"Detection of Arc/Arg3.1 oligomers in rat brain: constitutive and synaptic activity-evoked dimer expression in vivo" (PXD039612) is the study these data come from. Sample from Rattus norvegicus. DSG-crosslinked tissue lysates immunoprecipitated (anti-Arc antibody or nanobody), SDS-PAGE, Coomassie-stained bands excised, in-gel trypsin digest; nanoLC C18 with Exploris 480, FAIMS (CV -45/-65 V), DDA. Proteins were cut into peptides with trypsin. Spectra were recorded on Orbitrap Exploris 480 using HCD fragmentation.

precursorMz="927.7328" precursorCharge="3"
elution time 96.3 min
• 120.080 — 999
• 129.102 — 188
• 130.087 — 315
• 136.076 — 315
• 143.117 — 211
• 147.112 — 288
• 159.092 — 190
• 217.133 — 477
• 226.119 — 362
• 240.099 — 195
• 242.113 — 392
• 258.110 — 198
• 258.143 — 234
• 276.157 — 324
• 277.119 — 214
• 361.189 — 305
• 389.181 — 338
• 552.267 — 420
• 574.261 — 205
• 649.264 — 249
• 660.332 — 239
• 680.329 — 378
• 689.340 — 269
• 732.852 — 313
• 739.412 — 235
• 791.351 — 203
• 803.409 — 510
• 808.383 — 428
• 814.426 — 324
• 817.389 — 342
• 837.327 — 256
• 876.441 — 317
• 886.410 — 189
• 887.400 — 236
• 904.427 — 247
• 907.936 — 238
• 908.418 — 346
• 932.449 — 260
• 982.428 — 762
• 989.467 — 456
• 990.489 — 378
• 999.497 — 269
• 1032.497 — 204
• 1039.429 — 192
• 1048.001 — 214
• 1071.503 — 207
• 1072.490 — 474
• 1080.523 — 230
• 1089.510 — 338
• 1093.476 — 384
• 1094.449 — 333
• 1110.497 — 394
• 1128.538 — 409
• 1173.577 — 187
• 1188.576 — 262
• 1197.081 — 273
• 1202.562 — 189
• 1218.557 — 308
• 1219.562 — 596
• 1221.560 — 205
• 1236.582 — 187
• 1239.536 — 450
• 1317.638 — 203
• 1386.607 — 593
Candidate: TTPQYMEGMEQVFEQC(pam)QQFEEK
Chance of being right: 0.40
Assigned peaks:
mz,ion
120.080,imm. F
129.102,y1-18
130.087,y1-17
136.076,imm. Y
147.112,y1
258.143,y2-18
276.157,y2
389.181,internal-PQY
552.267,y4
574.261,b5-17
649.264,internal-PQYME
680.329,y5
791.351,y6-17
808.383,y6
982.428,y7
1039.429,b9
1093.476,y8-17
1110.497,y8
1239.536,y9
1386.607,y10